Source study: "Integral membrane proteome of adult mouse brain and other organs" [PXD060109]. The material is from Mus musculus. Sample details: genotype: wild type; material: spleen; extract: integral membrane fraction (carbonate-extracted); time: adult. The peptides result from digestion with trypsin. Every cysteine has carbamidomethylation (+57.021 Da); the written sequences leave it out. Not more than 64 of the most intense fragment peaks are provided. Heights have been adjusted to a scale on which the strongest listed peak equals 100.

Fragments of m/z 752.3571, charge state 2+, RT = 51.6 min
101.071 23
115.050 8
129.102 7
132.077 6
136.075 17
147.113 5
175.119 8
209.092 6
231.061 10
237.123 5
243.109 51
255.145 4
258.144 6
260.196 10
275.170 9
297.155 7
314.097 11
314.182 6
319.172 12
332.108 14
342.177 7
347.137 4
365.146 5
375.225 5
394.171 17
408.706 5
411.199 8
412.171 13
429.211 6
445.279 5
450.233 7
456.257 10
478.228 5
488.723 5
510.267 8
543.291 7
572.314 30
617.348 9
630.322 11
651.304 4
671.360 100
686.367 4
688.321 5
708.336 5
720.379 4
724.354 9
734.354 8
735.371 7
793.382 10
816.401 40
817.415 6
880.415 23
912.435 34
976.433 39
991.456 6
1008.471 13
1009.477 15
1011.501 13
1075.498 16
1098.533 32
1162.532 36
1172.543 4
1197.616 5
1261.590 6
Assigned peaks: imm. Q = 101.071, b2 = 115.050, y1 = 175.119, b3 = 243.109, a4 = 314.182, y3 = 319.172, b4 = 342.177, SVC internal = 347.137, y8++ = 408.706, b5-H2O = 411.199, b5 = 429.211, y9++ = 488.723, b6-H2O = 510.267, y6 = 572.314, y8 = 816.401, y9-CH4SO = 912.435, y9 = 976.433, y10-CH4SO = 1011.501, y10 = 1075.498, y11-CH4SO = 1098.533, y11 = 1162.532, y12 = 1261.590
Top hit: GGQVSVCPM(+15.99)PGVGSR [99%]
Mods: oxidation on M9
Monoisotopic mass: 1502.6970 Da
Precursor mass error: +1.8 ppm
Explained intensity: 48%
From protein: Integrin alpha-X (Itgax, Q9QXH4)
Location: 490-504
Protein's organism: Mus musculus
Measured neutral mass: 1502.700 Da
Probably co-isolated: DDTYQSYSSPSPR, charge 2, m/z 751.82; its peaks: b2 = 231.061, b3 = 332.108, y4 = 456.257, y5 = 543.291, y6 = 630.322, y7 = 793.382, y8 = 880.415, y9 = 1008.471